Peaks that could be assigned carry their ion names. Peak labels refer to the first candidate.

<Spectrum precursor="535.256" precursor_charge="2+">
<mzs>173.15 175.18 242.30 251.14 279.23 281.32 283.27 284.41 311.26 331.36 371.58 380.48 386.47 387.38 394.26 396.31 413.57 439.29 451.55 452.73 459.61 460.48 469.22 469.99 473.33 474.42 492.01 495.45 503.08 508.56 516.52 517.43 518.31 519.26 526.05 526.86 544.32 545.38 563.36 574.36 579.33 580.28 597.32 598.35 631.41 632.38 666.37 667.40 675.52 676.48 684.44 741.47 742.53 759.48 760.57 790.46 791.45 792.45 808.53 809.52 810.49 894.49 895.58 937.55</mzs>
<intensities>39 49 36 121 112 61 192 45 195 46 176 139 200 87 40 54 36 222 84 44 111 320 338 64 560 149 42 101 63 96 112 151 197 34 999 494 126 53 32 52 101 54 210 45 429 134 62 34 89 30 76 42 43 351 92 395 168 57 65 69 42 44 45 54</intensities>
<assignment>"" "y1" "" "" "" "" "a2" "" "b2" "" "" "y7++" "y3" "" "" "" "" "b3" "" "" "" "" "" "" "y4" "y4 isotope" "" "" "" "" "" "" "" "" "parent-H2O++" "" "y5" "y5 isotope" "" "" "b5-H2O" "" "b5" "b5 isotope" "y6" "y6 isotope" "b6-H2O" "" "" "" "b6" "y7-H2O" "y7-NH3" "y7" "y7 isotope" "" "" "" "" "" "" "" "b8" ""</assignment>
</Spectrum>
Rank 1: FYQSASPNR (confident, 99%)
Modifications: none
Intensity explained: 51%
Bond coverage: 6 of 8
Residues whose order the peaks leave open: F1-Y2, P7-N8

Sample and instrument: Species listed for the study: Bathymodiolus thermophilus and Bathymodiolus azoricus. Experimental condition: material: gill tissue. Cleavage enzyme: trypsin. Fragment masses are of low resolution, good to about 0.5 m/z.